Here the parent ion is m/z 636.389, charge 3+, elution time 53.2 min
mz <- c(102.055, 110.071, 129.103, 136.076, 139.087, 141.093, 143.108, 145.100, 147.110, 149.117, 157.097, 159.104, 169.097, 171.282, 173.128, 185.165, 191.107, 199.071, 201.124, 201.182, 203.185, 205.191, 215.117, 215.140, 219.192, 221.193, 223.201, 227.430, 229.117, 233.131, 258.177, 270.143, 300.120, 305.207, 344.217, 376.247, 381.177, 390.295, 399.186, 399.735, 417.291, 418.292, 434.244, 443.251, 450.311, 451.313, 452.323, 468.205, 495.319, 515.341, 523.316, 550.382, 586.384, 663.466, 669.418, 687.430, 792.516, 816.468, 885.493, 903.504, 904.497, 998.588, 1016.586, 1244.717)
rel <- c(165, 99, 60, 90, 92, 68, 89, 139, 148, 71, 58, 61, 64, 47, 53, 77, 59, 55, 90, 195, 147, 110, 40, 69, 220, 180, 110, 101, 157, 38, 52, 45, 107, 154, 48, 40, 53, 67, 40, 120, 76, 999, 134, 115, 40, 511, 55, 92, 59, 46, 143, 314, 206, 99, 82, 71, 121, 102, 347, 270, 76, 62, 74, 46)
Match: [+304.2054]-LPATESIVEIVK[+304.2054], 0.99
Mods: an iTRAQ 8-plex tag on the N-terminus and an iTRAQ 8-plex tag on K12
Molecular formula: C73[13C]14H151N19[15N]2O25
Matched intensity: 50%
Neutral mass: 1906.145 Da
Labelled peaks: 102.055: imm E, 169.097: int(PA), 229.117: int(VE), 270.143: int(PAT), 390.295: a1, 399.186: int(PATE), 418.292: b1, 451.313: y1, 515.341: b2, 550.382: y2, 586.384: b3, 663.466: y3, 669.418: b4-18, 687.430: b4, 792.516: y4, 816.468: b5, 885.493: b6-18, 903.504: b6, 998.588: b7-18, 1016.586: b7, 1244.717: b9

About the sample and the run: Derived from Capra hircus. Recorded for this sample: strain: Anhui white goat; material: ovary; itraq mix: prepubertal and pubertal ovaries. The digestion used trypsin. Measured on Q Exactive HF.